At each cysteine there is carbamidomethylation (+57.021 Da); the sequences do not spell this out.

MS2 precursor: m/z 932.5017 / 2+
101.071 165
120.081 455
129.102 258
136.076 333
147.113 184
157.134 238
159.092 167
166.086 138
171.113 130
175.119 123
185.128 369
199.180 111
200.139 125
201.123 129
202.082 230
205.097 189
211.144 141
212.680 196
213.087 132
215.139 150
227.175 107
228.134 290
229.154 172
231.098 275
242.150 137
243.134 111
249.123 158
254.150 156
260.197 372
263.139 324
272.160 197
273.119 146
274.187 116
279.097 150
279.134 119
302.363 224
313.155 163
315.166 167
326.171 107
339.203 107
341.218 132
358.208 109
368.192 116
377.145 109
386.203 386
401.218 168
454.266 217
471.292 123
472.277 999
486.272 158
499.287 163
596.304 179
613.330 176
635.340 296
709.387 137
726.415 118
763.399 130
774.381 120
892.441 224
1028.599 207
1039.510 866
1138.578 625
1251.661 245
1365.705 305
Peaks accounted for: 147.11 = y1, 260.20 = y2, 472.28 = y4, 635.34 = y5, 763.40 = y6, 892.44 = y7, 1039.51 = y8, 1138.58 = y9, 1251.66 = y10, 1365.71 = y11, 185.13 = b2, 272.16 = b3, 386.20 = b4, 499.29 = b5, 613.33 = b6, 726.42 = b7, 129.10 = y1-H2O, 454.27 = y4-H2O, 254.15 = b3-H2O, 368.19 = b4-H2O, 596.30 = b6-NH3, 709.39 = b7-NH3, 157.13 = a2, 358.21 = a4, 471.29 = a5, 200.14 = int. NL-CO, 202.08 = int. SN, 213.09 = int. PD, 228.13 = int. NL, 273.12 = int. ASN, 315.17 = int. SNL, 326.17 = int. PDL, 341.22 = int. LNL, 101.07 = Imm-Q, 120.08 = Imm-F, 136.08 = Imm-Y
Best candidate: IASNLNLVFEQYPDLK
Probability: 90%
Other candidates: -
Modified residues: none
Chemical formula: C86H134N20O26
Theoretical neutral mass: 1862.9778 Da
Mass error: +5.9 ppm
Explained intensity: 68%
Bonds covered: 13 of 15
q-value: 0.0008
Observed mass: 1862.989 Da

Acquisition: The biological material was derived from Legionella pneumophila. The digesting enzyme was trypsin. Note that the data were acquired on Q Exactive with HCD fragmentation.